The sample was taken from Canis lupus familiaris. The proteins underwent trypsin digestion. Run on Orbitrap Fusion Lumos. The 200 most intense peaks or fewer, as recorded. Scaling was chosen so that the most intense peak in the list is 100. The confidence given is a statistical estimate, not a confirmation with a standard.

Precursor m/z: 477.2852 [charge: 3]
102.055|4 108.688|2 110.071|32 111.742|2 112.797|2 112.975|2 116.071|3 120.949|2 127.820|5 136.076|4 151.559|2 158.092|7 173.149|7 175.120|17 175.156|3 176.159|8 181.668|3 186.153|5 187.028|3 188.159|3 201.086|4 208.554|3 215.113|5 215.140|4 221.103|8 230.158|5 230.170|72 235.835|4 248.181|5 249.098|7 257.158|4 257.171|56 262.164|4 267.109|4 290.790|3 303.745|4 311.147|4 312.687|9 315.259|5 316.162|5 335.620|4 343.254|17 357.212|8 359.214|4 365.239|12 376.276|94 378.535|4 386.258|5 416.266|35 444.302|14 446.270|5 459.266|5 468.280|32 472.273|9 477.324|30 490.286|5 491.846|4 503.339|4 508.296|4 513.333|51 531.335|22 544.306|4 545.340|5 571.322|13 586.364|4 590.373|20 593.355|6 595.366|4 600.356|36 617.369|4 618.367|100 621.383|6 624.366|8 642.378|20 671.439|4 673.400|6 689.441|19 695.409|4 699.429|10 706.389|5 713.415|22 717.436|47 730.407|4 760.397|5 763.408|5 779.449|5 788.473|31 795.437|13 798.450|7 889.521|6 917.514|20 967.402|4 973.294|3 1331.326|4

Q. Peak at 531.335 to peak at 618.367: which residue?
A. Subtraction gives 87.032, which matches the residue mass of serine (S) (87.032).

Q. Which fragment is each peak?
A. 376.276 -> y1 +K[TMT6plex], 513.333 -> y2 +H, 257.171 -> y2²⁺, 642.378 -> y3 +E, 713.415 -> y4 +A, 357.212 -> y4²⁺, 544.306 -> y8²⁺, 343.254 -> b1 +[TMT6plex]-L, 444.302 -> b2 +T, 531.335 -> b3 +S, 618.367 -> b4 +S, 717.436 -> b5 +V, 788.473 -> b6 +A, 917.514 -> b7 +E, 624.366 -> y3-H2O, 312.687 -> y3-H2O²⁺, 695.409 -> y4-H2O, 600.356 -> b4-H2O, 699.429 -> b5-H2O, 315.259 -> a1, 503.339 -> a3, 590.373 -> a4, 689.441 -> a5, 889.521 -> a7, 201.086 -> int AE, 249.098 -> int EH-H2O, 267.109 -> int EH, 102.055 -> Imm-E, 110.071 -> Imm-H, 230.170 -> tag ion

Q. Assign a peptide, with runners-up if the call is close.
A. [TMT6plex]-LTSSVAEHK[TMT6plex] 0.99

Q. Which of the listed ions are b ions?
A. b1, b2, b3, b4, b5, b6 and b7.

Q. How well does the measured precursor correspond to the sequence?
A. Calc. m/z 477.2854, error -0.3 ppm.